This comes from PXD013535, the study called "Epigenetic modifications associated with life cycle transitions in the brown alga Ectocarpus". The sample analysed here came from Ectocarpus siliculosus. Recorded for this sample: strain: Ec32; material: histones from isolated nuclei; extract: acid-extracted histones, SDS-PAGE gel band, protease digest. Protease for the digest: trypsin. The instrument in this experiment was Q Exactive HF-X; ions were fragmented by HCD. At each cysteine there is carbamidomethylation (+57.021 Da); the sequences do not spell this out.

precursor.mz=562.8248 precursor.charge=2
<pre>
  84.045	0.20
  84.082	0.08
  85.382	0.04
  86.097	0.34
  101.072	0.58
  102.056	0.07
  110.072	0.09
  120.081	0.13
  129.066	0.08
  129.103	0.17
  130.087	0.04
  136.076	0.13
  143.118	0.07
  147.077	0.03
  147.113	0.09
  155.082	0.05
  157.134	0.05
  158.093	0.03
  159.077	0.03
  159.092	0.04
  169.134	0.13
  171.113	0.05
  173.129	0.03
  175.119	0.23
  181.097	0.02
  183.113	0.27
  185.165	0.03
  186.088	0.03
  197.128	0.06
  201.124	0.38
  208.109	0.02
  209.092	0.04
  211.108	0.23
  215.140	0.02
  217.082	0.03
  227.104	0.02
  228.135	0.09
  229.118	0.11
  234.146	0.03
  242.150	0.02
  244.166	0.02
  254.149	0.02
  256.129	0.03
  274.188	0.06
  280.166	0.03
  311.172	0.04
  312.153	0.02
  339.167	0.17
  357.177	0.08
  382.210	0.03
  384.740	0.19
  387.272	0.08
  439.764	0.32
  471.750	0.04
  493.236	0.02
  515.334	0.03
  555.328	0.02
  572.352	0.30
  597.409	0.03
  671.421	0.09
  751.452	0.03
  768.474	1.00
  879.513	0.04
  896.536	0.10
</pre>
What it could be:
#1 EVQPVGQLVR [near certain, 99%]
Error: +0.1 ppm; Cleavages seen: 8 of 9; Protein: Proteasome alpha-type subunits domain-containing protein (Esi_0363_0007, D7FZD1); Position in protein: 103-112; Protein's organism: Ectocarpus siliculosus; Order not shown by the fragments: E1-V2
Interpreted peaks: 175.119: y1, 274.188: y2, 387.272: y3, 515.334: y4, 572.352: y5, 671.421: y6, 768.474: y7, 384.740: y7^2, 896.536: y8, 229.118: b2, 357.177: b3, 158.093: y1-17, 555.328: y5-17, 751.452: y7-17, 879.513: y8-17, 211.108: b2-18, 339.167: b3-18, 102.056: a1, 201.124: a2, 169.134: int. PV-28, 186.088: int. GQ, 197.128: int. PV, 228.135: int. VQ, 242.150: int. QL, 254.149: int. PVG, 382.210: int. QPVG, 84.045: immonium E-18, 86.097: immonium L/I, 101.072: immonium Q